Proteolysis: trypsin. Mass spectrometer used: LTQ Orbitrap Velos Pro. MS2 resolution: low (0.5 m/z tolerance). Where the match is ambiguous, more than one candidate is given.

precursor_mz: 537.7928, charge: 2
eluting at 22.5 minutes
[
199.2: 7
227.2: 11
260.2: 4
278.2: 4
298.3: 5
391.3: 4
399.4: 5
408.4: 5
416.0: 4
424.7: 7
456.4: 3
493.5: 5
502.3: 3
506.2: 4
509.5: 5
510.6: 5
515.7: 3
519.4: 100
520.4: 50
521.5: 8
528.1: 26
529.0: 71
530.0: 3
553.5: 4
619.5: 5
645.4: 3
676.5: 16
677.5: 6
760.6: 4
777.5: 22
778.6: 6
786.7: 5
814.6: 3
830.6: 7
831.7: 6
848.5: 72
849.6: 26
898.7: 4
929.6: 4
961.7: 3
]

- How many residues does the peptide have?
  Residue count: 10.

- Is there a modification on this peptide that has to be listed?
  No, there is none to report.

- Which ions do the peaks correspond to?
  y5 619.5, y6 676.5, y7 777.5, y8 848.5, y9 961.7, b2 227.2, b3 298.3, b4 399.4, b5 456.4, b8 814.6, p-H2O^2 529.0, y6 isotope 677.5, y7 isotope 778.6, y8 isotope 849.6

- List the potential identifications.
  ILATGTQENK (near certain)

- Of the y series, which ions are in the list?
  y5, y6, y7, y8 and y9.

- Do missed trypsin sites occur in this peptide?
  It has none.

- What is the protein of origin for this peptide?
  Thioredoxin reductase (trxB, A0AAE2EJ00, Mycoplasma mycoides), residues 113 to 122.

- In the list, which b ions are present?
  b2, b3, b4, b5 and b8.